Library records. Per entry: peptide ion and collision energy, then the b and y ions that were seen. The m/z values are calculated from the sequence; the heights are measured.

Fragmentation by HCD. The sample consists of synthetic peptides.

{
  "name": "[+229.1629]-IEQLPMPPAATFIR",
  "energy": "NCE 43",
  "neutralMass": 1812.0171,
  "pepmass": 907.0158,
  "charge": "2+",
  "peaks": [[175.119, 430, "y1"], [288.203, 60, "y2"], [343.254, 509, "b1"], [435.271, 80, "y3"], [436.753, 20, "y8^2+"], [472.297, 869, "b2"], [536.319, 40, "y4"], [600.355, 999, "b3"], [607.356, 50, "y5"], [678.393, 30, "y6"], [713.440, 460, "b4"], [775.446, 80, "y7"], [810.492, 100, "b5"], [872.499, 270, "y8"], [941.533, 240, "b6"], [1003.539, 40, "y9"], [1100.592, 440, "y10"], [1213.676, 60, "y11"], [1341.735, 70, "y12"], [1470.777, 90, "y13"]]
}

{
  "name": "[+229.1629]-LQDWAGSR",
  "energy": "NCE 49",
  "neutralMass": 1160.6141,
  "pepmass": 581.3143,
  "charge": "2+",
  "peaks": [[175.119, 480, "y1"], [319.172, 80, "y3"], [343.254, 410, "b1"], [390.210, 110, "y4"], [471.313, 250, "b2"], [576.289, 769, "y5"], [586.340, 999, "b3"], [691.316, 50, "y6"], [772.419, 100, "b4"], [819.374, 70, "y7"]]
}

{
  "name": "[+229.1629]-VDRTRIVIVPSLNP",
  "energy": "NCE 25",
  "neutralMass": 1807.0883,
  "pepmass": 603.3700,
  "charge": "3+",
  "peaks": [[116.071, 479, "y1"], [230.114, 156, "y2"], [444.266, 10, "b2"], [591.880, 21, "b8^2+"], [641.414, 94, "b9^2+"], [733.456, 146, "b11^2+"], [789.998, 520, "b12^2+"], [838.503, 52, "y8"], [847.020, 999, "b13^2+"]]
}

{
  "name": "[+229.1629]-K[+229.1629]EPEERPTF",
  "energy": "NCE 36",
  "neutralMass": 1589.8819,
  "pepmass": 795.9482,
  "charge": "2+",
  "peaks": [[267.134, 120, "y2"], [364.187, 220, "y3"], [471.787, 110, "b4^2+"], [520.288, 290, "y4"], [536.308, 120, "b5^2+"], [587.428, 390, "b1"], [614.359, 759, "b6^2+"], [649.330, 759, "y5"], [713.409, 80, "b8^2+"], [716.471, 689, "b2"], [875.426, 999, "y7"], [942.566, 629, "b4"], [1004.468, 230, "y8"], [1071.609, 230, "b5"]]
}

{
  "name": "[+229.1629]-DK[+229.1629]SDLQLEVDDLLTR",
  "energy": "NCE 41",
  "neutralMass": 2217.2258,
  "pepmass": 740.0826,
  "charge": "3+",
  "peaks": [[175.119, 260, "y1"], [276.167, 60, "y2"], [345.197, 120, "b1"], [351.731, 30, "b2^2+"], [389.251, 40, "y3"], [395.247, 30, "b3^2+"], [452.761, 999, "b4^2+"], [502.335, 390, "y4"], [509.303, 140, "b5^2+"], [573.332, 400, "b6^2+"], [617.362, 200, "y5"], [629.874, 100, "b7^2+"], [694.395, 140, "b8^2+"], [732.389, 50, "y6"], [743.930, 20, "b9^2+"], [801.443, 30, "b10^2+"], [831.457, 70, "y7"], [858.956, 90, "b11^2+"], [904.514, 60, "b4"], [937.525, 20, "y14^2+"], [960.500, 60, "y8"], [1017.598, 20, "b5"], [1022.564, 20, "b14^2+"], [1073.584, 60, "y9"], [1145.657, 20, "b6"], [1201.642, 20, "y10"], [1314.726, 50, "y11"]]
}

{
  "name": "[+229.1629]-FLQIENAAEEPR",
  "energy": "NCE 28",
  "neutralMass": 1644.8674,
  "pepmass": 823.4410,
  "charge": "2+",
  "peaks": [[175.119, 50, "y1"], [272.172, 999, "y2"], [377.239, 320, "b1"], [401.214, 170, "y3"], [490.323, 230, "b2"], [530.257, 20, "y4"], [601.294, 40, "y5"], [618.381, 200, "b3"], [672.331, 40, "y6"], [731.465, 110, "b4"], [786.374, 130, "y7"], [860.508, 130, "b5"], [915.417, 110, "y8"], [974.551, 50, "b6"], [1028.501, 100, "y9"], [1045.588, 70, "b7"], [1116.625, 50, "b8"], [1156.559, 100, "y10"], [1245.668, 110, "b9"], [1269.643, 130, "y11"], [1374.710, 270, "b10"]]
}

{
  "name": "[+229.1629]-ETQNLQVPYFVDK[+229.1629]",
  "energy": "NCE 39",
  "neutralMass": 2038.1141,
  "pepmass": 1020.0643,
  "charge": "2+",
  "peaks": [[359.213, 310, "b1"], [376.276, 999, "y1"], [460.260, 190, "b2"], [491.303, 320, "y2"], [588.319, 300, "b3"], [590.371, 200, "y3"], [702.362, 589, "b4"], [737.440, 220, "y4"], [815.446, 430, "b5"], [900.503, 50, "y5"], [943.505, 919, "b6"], [997.556, 929, "y6"], [1042.573, 380, "b7"], [1096.624, 140, "y7"], [1224.683, 40, "y8"], [1302.689, 30, "b9"], [1337.767, 20, "y9"], [1451.810, 10, "y10"]]
}

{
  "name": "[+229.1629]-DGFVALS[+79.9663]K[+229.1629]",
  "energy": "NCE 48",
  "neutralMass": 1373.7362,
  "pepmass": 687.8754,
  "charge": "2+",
  "peaks": [[345.197, 619, "b1"], [376.276, 300, "y1"], [402.219, 659, "b2"], [549.287, 999, "b3"], [648.355, 420, "b4"], [719.393, 200, "b5"], [832.477, 30, "b6"]]
}

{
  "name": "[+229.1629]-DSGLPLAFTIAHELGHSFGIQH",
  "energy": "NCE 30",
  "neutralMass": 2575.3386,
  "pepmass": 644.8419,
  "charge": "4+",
  "peaks": [[156.077, 300, "y1"], [284.135, 40, "y2"], [345.197, 10, "b1"], [397.219, 10, "y3"], [413.204, 20, "y7^2+"], [444.886, 10, "y12^3+"], [454.241, 60, "y4"], [489.251, 200, "b3"], [498.257, 10, "y9^2+"], [565.286, 30, "y15^3+"], [588.965, 10, "y16^3+"], [601.309, 70, "y5"], [602.335, 999, "b4"], [630.342, 20, "b16^3+"], [631.307, 110, "y11^2+"], [659.011, 60, "y18^3+"], [659.353, 300, "b17^3+"], [666.826, 120, "y12^2+"], [688.341, 80, "y6"], [723.368, 70, "y13^2+"], [727.383, 30, "b19^3+"], [773.892, 100, "y14^2+"], [812.472, 130, "b6"], [825.400, 20, "y7"], [847.426, 120, "y15^2+"], [876.480, 40, "b15^2+"], [882.422, 30, "y8"], [882.944, 130, "y16^2+"], [988.526, 60, "b17^2+"], [995.506, 40, "y9"], [1030.577, 20, "b8"], [1124.548, 20, "y10"], [1332.644, 20, "y12"]]
}

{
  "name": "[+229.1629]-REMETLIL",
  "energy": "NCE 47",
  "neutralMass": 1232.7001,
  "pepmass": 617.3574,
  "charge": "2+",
  "peaks": [[132.102, 162, "y1"], [245.186, 103, "y2"], [386.271, 206, "b1"], [388.202, 999, "b4^2+"], [438.726, 529, "b5^2+"], [495.268, 132, "b6^2+"], [515.314, 118, "b2"], [646.354, 103, "b3"], [775.397, 573, "b4"], [848.443, 573, "y7"], [876.445, 308, "b5"], [989.529, 59, "b6"]]
}

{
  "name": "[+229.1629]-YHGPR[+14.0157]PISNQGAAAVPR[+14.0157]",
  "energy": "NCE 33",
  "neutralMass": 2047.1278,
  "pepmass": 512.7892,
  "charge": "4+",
  "peaks": [[189.135, 90, "y1"], [193.132, 10, "y3^2+"], [264.169, 40, "y5^2+"], [265.650, 40, "b2^2+"], [286.187, 320, "y2"], [294.161, 30, "b3^2+"], [299.687, 10, "y6^2+"], [355.545, 30, "b7^3+"], [384.556, 30, "b8^3+"], [385.256, 320, "y3"], [393.234, 40, "b1"], [422.570, 360, "b9^3+"], [427.745, 40, "b5^2+"], [456.293, 709, "y4"], [465.256, 250, "b10^3+"], [484.263, 270, "b11^3+"], [507.942, 20, "b12^3+"], [527.330, 999, "y5"], [530.292, 40, "b2"], [532.814, 140, "b7^2+"], [576.330, 190, "b8^2+"], [587.314, 10, "b3"], [598.367, 280, "y6"], [633.351, 869, "b9^2+"], [655.389, 370, "y7"], [697.381, 160, "b10^2+"], [725.891, 619, "b11^2+"], [761.410, 200, "b12^2+"], [783.447, 10, "y8"], [796.928, 60, "b13^2+"], [832.447, 30, "b14^2+"]]
}